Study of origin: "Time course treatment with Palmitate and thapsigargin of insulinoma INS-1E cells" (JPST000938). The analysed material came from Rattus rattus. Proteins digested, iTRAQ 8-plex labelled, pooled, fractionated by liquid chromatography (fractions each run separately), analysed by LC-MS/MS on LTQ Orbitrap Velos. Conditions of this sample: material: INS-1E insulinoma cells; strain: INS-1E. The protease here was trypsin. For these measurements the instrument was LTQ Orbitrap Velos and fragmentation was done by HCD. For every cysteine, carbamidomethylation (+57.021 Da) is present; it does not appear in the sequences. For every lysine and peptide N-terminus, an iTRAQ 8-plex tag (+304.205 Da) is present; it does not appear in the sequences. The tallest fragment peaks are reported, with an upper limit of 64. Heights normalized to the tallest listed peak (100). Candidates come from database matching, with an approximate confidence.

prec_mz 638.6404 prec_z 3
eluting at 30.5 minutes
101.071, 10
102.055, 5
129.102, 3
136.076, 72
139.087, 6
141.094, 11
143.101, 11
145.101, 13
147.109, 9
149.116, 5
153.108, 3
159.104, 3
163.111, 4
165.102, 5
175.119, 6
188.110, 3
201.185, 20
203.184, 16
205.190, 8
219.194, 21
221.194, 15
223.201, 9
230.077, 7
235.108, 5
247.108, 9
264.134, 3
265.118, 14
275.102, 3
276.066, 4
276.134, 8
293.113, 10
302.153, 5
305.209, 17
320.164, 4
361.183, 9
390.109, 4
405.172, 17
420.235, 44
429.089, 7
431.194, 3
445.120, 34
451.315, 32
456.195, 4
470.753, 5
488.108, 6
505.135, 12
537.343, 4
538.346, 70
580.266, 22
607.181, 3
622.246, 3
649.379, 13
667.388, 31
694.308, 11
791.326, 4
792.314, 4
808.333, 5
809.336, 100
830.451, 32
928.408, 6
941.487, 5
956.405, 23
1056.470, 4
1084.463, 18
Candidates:
- N[Deamidated]CNDFQYESK: 99%
Mods: deamidation on N1 | Chemical formula: C68[13C]14H124N20[15N]2O28S | Theoretical neutral mass: 1912.9087 Da | Intensity explained: 65% | Bonds covered: 9 of 9 | Protein match: 14-3-3 protein eta (Ywhah, P68511) | Neutral mass: 1912.899 Da
Ion assignments:
immonium Q: 101.071
immonium E: 102.055
immonium Y: 136.076
internal-ND: 230.077
internal-YE-28: 265.118
internal-YE-18: 275.102
internal-FQ: 276.134
internal-YE: 293.113
tag ion: 305.209
internal-CND: 390.109
b1: 420.235
y1: 451.315
y5-18^2: 470.753
y2: 538.346
b2: 580.266
y3-18: 649.379
y3: 667.388
b3: 694.308
b4-18: 791.326
b4-17: 792.314
b4: 809.336
y4: 830.451
a5: 928.408
y5-17: 941.487
b5: 956.405
a6: 1056.470
b6: 1084.463